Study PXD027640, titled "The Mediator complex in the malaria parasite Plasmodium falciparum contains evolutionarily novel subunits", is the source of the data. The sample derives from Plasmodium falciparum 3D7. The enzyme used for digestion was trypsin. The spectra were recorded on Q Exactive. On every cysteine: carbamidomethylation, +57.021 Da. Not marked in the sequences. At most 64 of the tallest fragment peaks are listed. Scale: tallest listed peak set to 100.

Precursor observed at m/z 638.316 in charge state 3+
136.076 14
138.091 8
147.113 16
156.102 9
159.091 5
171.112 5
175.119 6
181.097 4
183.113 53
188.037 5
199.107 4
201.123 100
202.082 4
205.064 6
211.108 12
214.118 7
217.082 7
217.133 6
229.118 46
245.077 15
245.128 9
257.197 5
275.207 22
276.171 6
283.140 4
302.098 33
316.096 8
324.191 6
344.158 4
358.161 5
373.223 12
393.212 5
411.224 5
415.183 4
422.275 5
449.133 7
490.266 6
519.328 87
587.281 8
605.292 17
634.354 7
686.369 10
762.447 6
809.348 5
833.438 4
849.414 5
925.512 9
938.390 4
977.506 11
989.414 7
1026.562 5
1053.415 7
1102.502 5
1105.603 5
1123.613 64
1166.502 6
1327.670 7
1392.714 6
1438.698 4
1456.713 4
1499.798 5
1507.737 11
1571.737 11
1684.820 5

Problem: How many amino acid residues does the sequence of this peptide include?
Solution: 16 amino acid residues.

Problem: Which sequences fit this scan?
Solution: {"EVLDEGM[Oxidation]PTYKDPFKK": 0.99}

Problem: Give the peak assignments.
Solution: 136.076: imm. Y; 147.113: y(1); 171.112: PT-CO internal; 181.097: PT-H2O internal; 199.107: PT internal; 201.123: a(2); 205.064: GM[Oxidation] internal; 211.108: b(2)-H2O; 217.082: DE-CO internal; 217.133: PF-CO internal; 229.118: b(2); 245.077: DE internal; 245.128: PF internal; 257.197: y(2)-H2O; 275.207: y(2); 276.171: FK internal; 302.098: DEG internal; 324.191: b(3)-H2O; 358.161: LDE internal; 373.223: PFK internal; 393.212: TYK internal; 415.183: LDEG internal; 422.275: y(3); 449.133: DEGM[Oxidation] internal; 490.266: PTYK internal; 519.328: y(4); 605.292: PTYKD internal; 634.354: y(5); 762.447: y(6); 925.512: y(7); 1026.562: y(8); 1105.603: y(9)-H2O; 1123.613: y(9); 1327.670: y(11); 1392.714: y(12)-CH4SO; 1438.698: y(12)-H2O; 1456.713: y(12); 1507.737: y(13)-CH4SO; 1571.737: y(13); 1684.820: y(14)

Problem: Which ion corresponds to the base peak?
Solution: m/z 201.123 corresponds to a(2), i.e. the first 2 residues (EV), charge 1+, minus CO.

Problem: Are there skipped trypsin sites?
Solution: The count is 2, after K11 and K15.

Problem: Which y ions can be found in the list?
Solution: y1, y2, y3, y4, y5, y6, y7, y8, y9, y11, y12, y13 and y14.